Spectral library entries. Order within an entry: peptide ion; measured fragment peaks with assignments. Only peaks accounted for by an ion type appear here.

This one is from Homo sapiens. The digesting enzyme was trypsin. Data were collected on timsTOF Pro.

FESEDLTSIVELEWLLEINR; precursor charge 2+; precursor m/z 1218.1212
289.164 -> 2 [y2]
402.249 -> 2 [y3]
531.292 -> 12 [y4]
608.229 -> 1 [b5]
644.374 -> 9 [y5]
703.293 -> 3 [b6-H2O]
721.296 -> 6 [b6]
757.463 -> 5 [y6]
804.344 -> 3 [b7-H2O]
822.357 -> 7 [b7]
909.381 -> 3 [b8]
943.532 -> 8 [y7]
1004.458 -> 7 [b9-H2O]
1022.476 -> 5 [b9]
1071.062 -> 1 [y18-H2O++]
1072.571 -> 7 [y8]
1121.537 -> 2 [b10]
1185.666 -> 4 [y9]
1250.577 -> 2 [b11]
1314.702 -> 8 [y10]
1413.777 -> 5 [y11]
1613.870 -> 2 [y13]
2435.227 -> 100 [p]
Reliability: 99%